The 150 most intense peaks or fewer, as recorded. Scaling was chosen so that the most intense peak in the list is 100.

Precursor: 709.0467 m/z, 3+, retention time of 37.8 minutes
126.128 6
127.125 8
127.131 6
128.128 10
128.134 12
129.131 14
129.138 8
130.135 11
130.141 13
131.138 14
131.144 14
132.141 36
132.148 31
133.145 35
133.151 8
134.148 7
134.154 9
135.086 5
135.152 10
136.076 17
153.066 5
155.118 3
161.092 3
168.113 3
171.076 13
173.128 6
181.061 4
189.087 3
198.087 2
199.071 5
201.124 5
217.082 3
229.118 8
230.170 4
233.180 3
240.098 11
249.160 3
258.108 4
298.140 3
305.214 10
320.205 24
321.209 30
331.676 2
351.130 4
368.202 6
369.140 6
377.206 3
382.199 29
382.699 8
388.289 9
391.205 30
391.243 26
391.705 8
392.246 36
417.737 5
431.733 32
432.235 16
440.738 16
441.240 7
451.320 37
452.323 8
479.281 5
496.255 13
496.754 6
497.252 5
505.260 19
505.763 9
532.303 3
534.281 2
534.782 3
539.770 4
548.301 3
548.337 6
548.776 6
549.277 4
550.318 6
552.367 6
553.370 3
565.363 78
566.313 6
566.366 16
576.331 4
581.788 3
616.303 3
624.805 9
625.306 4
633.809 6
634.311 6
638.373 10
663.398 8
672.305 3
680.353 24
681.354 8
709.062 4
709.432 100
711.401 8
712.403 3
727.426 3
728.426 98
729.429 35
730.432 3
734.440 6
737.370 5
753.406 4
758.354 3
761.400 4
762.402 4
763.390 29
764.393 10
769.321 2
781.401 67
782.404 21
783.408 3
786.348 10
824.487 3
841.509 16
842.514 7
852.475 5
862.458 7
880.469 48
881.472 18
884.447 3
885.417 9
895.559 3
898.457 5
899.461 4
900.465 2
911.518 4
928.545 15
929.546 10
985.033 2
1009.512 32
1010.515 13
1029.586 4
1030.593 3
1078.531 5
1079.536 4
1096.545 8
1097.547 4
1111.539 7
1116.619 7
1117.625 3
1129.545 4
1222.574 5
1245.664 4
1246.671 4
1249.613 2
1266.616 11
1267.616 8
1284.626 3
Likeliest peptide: (tmtpro)-SSSNTVESTSLYNK(tmtpro)
Probability: 99%
Modifications: a TMTpro tag on the N-terminus and a TMTpro tag on K14
Monoisotopic mass: 2124.1196 Da
Organism: Mus musculus
Observed mass: 2124.118 Da
Order not shown by the fragments: none
Identified fragments:
  126.13 tag reporter
  127.13 tag reporter
  127.13 tag reporter
  128.13 tag reporter
  128.13 tag reporter
  129.13 tag reporter
  129.14 tag reporter
  130.14 tag reporter
  130.14 tag reporter
  131.14 tag reporter
  131.14 tag reporter
  132.14 tag reporter
  132.15 tag reporter
  133.15 tag reporter
  133.15 tag reporter
  134.15 tag reporter
  134.15 tag reporter
  135.15 tag reporter
  136.08 immonium Y
  161.09 int. ST-CO
  171.08 int. ST-H2O
  173.13 int. TV-CO
  189.09 int. ST
  199.07 int. ES-H2O
  201.12 int. TV
  217.08 int. ES
  229.12 int. VE
  305.21 cleaved tag
  392.25 b1
  451.32 y1
  452.32 y1 M+1
  479.28 b2
  548.30 b3-H2O
  548.34 y2-NH3
  565.36 y2
  566.31 b3
  566.37 y2 M+1
  680.35 b4
  681.35 b4 M+1
  711.40 y3-NH3
  712.40 y3-NH3 M+1
  728.43 y3
  729.43 y3 M+1
  730.43 y3 M+2
  753.41 a5
  763.39 b5-H2O
  764.39 b5-H2O M+1
  781.40 b5
  782.40 b5 M+1
  783.41 b5 M+2
  824.49 y4-NH3
  841.51 y4
  842.51 y4 M+1
  852.48 a6
  862.46 b6-H2O
  880.47 b6
  881.47 b6 M+1
  911.52 y5-NH3
  928.55 y5
  929.55 y5 M+1
  1009.51 b7
  1010.52 b7 M+1
  1029.59 y6
  1030.59 y6 M+1
  1078.53 b8-H2O
  1079.54 b8-H2O M+1
  1096.55 b8
  1097.55 b8 M+1
  1116.62 y7
  1117.63 y7 M+1
  1245.66 y8
  1246.67 y8 M+1
  1266.62 b10-H2O
  1267.62 b10-H2O M+1
  1284.63 b10

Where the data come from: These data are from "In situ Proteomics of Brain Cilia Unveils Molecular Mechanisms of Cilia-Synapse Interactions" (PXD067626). The sample was sourced from Mus musculus. Conditions of this sample: extract: streptavidin-enriched biotinylated proteins; fraction: fraction 5. Digestion: trypsin. How were the ions fragmented? By HCD.